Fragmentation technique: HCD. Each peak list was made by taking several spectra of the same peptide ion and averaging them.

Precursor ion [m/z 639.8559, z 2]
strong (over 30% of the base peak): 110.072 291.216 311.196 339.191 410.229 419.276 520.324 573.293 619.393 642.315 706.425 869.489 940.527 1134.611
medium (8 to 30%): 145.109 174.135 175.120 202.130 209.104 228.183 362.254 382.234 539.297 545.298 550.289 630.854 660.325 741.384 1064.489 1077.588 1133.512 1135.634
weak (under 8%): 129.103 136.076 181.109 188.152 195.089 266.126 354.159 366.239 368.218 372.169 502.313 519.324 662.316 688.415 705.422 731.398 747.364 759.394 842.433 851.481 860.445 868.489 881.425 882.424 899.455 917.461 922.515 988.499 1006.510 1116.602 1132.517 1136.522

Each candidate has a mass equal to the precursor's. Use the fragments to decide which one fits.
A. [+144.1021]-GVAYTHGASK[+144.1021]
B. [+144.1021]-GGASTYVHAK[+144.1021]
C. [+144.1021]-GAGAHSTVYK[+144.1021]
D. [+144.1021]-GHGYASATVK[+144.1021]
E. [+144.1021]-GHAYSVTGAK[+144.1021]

[+144.1021]-GHAYSVTGAK[+144.1021], labeled E. A count of matched b and y ions gives 5 for A, 7 for B, 6 for C, 7 for D and 19 for E.

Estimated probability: 99%
Annotated peaks:
* 520.324 = y4+
* 869.489 = y7+
* 410.229 = b3+
* 706.425 = y6+
* 291.216 = y1+
* 339.191 = b2+
* 419.276 = y3+
* 940.527 = y8+
* 619.393 = y5+
* 110.072 = H immonium
* 311.196 = a2+
* 573.293 = b4+
* 642.315 = b5-H2O+
* 362.254 = y2+
* 545.298 = a4+
* 209.104 = int(HA)
* 630.854 = precursor-H2O++
* 382.234 = a3+
* 202.130 = b1+
* 145.109 = intact tag
* 539.297 = y9++
* 741.384 = b6-H2O+
* 1077.588 = y9+
* 660.325 = b5+
* 174.135 = a1+
* 759.394 = b6+
* 842.433 = b7-H2O+
* 688.415 = y6-H2O+
* 851.481 = y7-H2O+
* 502.313 = y4-H2O+
* 181.109 = int(HA-CO)
* 988.499 = b9+
* 899.455 = b8-H2O+
* 731.398 = a6+
* 917.461 = b8+
* 372.169 = int(HAY)
* 860.445 = b7+
* 136.076 = Y immonium
* 922.515 = y8-H2O+